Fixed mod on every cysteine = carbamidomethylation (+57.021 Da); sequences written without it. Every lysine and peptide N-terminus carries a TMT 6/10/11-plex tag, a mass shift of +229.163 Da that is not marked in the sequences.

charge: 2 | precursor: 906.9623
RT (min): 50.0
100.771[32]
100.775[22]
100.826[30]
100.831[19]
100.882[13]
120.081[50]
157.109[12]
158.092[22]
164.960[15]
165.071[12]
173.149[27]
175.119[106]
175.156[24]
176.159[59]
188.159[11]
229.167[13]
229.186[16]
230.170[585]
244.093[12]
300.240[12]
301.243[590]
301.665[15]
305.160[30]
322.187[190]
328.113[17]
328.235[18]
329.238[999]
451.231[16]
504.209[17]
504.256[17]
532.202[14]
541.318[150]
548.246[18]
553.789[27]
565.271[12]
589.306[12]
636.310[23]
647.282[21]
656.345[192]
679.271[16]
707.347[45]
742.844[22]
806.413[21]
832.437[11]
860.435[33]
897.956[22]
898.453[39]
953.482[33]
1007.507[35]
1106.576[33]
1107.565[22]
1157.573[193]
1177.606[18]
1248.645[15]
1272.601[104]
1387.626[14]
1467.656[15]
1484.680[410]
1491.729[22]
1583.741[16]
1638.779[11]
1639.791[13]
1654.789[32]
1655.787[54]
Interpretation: VPDDGFFVAANEFR
Certainty: 99%
Runners-up: -
Mods: only the fixed ones | Formula: C81[13C]4H122N19[15N]O24 | Theoretical neutral mass: 1811.9045 Da | Precursor mass error: +3.0 ppm | Intensity explained: 88% | Bonds covered: 12 of 13 | Neutral mass: 1811.910 Da
What each peak is:
329.24: b1
301.24: a1
230.17: tag ion
1484.68: y13
1157.57: y10
656.35: b4
322.19: y2
541.32: b3
175.12: y1
1272.60: y11
120.08: immonium F
707.35: y6
898.45: p-NH3++
1007.51: b7
860.44: b6
953.48: y8
1106.58: b8
305.16: y2-NH3
636.31: y5
158.09: y1-NH3
742.84: y13++
1491.73: b12
897.96: p-H2O++
806.41: y7
1177.61: b9
548.25: y4-NH3
328.11: int(PDD)
451.23: y3
679.27: int(PDDGFF)
1248.65: b10
1467.66: y13-NH3
1387.63: y12
532.20: int(PDDGF)
244.09: int(NE)
565.27: y4
157.11: y1-H2O
832.44: a6

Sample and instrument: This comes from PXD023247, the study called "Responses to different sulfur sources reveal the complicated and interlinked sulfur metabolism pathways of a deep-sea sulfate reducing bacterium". Organism of origin: Oceanidesulfovibrio marinus. The sample: run type: fraction series; strain: CS1; material: cells. Proteins were subjected to digestion with trypsin. MS instrument: Q Exactive Plus | fragmentation: HCD.